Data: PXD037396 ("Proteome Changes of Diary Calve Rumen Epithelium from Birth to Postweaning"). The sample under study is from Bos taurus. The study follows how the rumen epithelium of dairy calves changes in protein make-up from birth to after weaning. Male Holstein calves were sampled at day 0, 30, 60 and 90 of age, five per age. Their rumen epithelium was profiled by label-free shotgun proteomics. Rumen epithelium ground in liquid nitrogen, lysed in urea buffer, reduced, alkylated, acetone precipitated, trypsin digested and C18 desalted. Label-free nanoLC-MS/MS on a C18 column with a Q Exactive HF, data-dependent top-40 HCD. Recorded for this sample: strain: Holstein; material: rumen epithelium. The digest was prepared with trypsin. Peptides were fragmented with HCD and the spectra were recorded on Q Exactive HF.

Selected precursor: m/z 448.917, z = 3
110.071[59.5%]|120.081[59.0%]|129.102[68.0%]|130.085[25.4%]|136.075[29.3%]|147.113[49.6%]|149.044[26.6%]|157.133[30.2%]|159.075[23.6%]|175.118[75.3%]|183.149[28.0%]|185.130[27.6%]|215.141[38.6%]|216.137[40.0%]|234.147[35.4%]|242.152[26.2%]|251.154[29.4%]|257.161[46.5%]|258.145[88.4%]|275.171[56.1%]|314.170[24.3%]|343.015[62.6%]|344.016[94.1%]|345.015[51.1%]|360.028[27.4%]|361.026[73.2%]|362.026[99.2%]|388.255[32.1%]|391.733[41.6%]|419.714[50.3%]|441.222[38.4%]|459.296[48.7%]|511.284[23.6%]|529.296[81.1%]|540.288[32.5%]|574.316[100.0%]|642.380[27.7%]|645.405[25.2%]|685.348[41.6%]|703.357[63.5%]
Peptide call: SKLAELEDALQK
Chance of being right: 99%
Molecular formula: C58H101N15O21; Monoisotopic mass: 1343.7296 Da; Explained intensity: 43%; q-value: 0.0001; Protein: Keratin, type II cytoskeletal 5 (KRT5, Q5XQN5); Location: 431-442
Assigned peaks:
  147.113 y1
  275.171 y2
  388.255 y3
  459.296 y4
  574.316 y5
  703.357 y6
  216.137 b2
  529.296 b5
  642.380 b6
  129.102 y1-H2O
  130.085 y1-NH3
  257.161 y2-H2O
  258.145 y2-NH3
  685.348 y6-H2O
  511.284 b5-H2O
  314.170 internal LAE